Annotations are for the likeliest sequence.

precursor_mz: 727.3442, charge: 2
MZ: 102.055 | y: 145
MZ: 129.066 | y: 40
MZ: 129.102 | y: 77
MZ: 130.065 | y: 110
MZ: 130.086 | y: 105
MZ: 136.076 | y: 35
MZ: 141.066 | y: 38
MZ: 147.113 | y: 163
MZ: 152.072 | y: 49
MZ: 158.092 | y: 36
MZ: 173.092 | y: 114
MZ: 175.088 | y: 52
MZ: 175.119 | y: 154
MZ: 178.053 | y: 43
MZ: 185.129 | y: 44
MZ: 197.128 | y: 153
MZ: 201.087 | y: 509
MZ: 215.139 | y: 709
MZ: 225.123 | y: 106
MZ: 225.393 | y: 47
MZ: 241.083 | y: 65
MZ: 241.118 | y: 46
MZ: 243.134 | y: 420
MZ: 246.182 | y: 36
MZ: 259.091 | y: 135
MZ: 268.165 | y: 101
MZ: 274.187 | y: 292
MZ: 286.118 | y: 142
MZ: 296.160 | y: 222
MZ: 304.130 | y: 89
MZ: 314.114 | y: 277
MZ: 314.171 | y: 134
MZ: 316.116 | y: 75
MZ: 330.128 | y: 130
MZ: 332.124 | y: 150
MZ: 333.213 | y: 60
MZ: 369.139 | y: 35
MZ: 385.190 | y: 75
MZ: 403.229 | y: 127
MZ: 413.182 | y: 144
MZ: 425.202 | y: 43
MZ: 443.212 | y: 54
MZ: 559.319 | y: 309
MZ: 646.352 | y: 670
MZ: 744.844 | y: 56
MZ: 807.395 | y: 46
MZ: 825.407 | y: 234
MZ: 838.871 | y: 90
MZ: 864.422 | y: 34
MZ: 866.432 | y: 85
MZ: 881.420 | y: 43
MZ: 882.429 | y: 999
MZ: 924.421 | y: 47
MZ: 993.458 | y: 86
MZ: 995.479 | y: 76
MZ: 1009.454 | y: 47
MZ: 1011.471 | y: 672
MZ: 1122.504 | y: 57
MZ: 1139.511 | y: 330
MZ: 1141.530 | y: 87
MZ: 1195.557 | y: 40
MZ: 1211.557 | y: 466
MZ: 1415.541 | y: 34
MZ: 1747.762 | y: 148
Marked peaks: y1 147.113; y2 246.182; y9 1011.471; y11 1211.557; b2 243.134; b3 314.171; b4 443.212; y1-H2O 129.102; y1-NH3 130.086; y9-H2O 993.458; y10-H2O 1122.504; b2-H2O 225.123; b3-H2O 296.160; b4-H2O 425.202; a2 215.139; int(EAE) 330.128; Imm-E 102.055
Ranking:
* LEAEMMAGM(ox)EVVK 35%
* LEAEM(ox)MAGMEVVK 30%
* LEAEMM(ox)AGMEVVK 25%
Source protein: Uncharacterized protein (CHLRE_04g228650v5, A0A2K3DUU4); Residues: 606-618

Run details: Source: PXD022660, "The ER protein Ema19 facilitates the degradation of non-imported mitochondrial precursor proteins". Species listed for the study: Chlamydomonas reinhardtii and Saccharomyces cerevisiae. Sample details: material: cell lysate; medium: full medium with 2% glucose; extract: GFP-Trap co-immunoprecipitation, on-bead tryptic digest. Enzymatic digestion was performed using trypsin. Measurements were performed with Q Exactive HF as the instrument. Fragment peaks have been charge-reduced to 1+ wherever their charge could be determined.